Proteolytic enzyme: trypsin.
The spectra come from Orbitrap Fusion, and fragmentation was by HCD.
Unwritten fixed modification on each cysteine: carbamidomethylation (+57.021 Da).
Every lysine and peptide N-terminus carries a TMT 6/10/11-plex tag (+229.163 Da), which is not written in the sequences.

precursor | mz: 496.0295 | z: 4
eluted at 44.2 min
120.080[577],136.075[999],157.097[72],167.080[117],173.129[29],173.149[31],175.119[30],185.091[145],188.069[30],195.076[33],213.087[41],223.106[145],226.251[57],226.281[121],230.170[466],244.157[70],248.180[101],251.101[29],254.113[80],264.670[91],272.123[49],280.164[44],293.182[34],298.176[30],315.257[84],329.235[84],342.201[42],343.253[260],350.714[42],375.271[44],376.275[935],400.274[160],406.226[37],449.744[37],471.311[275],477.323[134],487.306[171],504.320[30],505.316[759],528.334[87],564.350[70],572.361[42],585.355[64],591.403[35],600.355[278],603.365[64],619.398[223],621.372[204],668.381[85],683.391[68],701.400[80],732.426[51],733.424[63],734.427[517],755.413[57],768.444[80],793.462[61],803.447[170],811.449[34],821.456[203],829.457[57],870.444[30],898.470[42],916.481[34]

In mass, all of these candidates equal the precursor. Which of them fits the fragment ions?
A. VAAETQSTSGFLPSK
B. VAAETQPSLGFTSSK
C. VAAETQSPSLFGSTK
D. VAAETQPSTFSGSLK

C: VAAETQSPSLFGSTK. Looking at matched b and y ions, we get 8 for A, 7 for B, 12 for C and 7 for D.

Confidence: 99%
Peak assignments: y1+ = 376.28; imm F = 120.08; whole tag = 230.17; b4+ = 600.36; b3+ = 471.31; y4+ = 621.37; b2+ = 400.27; y2+ = 477.32; b1+ = 329.24; internal AAE-H2O = 254.11; b5+ = 701.40; y5+ = 768.44; y3+ = 564.35; b5-H2O+ = 683.39; y4-H2O+ = 603.37; b6+ = 829.46; internal AAE = 272.12; internal PSL-H2O = 280.16; b7-H2O+ = 898.47; a4+ = 572.36; b6-H2O+ = 811.45; b7+ = 916.48; internal PSL = 298.18